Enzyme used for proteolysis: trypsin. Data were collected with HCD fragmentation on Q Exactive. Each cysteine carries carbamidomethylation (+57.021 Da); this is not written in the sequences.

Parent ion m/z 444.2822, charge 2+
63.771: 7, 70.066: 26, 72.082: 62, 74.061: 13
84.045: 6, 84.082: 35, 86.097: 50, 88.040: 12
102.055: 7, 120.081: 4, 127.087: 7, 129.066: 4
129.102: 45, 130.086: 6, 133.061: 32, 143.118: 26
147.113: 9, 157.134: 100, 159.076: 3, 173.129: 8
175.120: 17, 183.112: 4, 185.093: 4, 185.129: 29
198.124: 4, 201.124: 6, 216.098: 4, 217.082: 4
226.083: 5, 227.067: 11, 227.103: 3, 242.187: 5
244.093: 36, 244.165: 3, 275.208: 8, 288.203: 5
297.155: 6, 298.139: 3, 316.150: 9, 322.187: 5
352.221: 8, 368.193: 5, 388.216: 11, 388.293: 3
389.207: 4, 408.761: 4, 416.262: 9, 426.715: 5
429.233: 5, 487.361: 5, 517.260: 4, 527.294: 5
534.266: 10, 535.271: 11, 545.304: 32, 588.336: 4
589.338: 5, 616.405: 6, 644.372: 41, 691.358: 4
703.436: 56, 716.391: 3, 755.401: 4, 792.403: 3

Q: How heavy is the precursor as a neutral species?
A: Computed: 886.550 Da. Method: (m/z − 1.00728) × 2.

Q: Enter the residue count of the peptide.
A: A total of 8 residues.

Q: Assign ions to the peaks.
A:
147.113  y(1)
275.208  y(2)
388.293  y(3)
487.361  y(4)
616.405  y(5)
703.436  y(6)
352.221  y(6)++
408.761  y(7)++
185.129  b(2)
129.102  y(1)-H2O
130.086  y(1)-NH3
157.134  a(2)
244.165  a(3)
298.139  int SEV-H2O
316.150  int SEV
429.233  int ISEV
72.082  Imm-V
84.045  Imm-E-H2O
84.082  Imm-K-NH3
86.097  Imm-L/I
102.055  Imm-E

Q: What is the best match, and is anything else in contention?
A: {"AISEVLKK": "near certain, 99%"}